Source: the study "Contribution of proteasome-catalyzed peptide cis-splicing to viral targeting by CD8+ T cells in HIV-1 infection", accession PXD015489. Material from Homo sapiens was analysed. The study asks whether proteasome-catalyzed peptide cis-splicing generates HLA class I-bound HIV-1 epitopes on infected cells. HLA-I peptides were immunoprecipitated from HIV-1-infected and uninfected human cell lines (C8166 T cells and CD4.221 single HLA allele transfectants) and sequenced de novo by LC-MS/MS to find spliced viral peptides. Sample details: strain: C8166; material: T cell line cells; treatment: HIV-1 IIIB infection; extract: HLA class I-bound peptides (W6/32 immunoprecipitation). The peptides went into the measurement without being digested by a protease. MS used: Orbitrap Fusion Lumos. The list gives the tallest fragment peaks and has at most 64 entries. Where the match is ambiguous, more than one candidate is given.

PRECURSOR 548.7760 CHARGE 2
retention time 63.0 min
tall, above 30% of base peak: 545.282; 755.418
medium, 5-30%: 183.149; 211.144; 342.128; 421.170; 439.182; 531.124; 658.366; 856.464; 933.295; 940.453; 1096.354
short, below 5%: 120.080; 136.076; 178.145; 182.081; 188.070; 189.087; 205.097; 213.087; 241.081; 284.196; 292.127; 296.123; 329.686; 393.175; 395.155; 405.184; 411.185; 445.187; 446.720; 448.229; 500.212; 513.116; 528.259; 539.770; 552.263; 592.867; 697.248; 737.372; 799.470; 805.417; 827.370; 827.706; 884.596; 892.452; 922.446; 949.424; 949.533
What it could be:
1. [Gln->pyro-Glu]-QETPLPRSW (99%)
PTMs: cyclisation to pyroglutamate on the N-terminus; Formula: C50H73N13O15; Theoretical neutral mass: 1095.5349 Da; Matched intensity: 77%; Bonds covered: 7 of 8; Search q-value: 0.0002; Order not shown by the fragments: Q1-E2
Assignments: 545.282 = y4; 755.418 = y6; 183.149 = int. PL-28; 658.366 = y5; 211.144 = int. PL; 856.464 = y7; 421.170 = b4-18; 439.182 = b4; 342.128 = b3; 411.185 = a4; 448.229 = y3; 805.417 = b7; 528.259 = y4-17; 241.081 = b2; 892.452 = b8; 205.097 = y1; 329.686 = y5^2; 539.770 = precursor-18^2; 213.087 = a2; 552.263 = b5; 292.127 = y2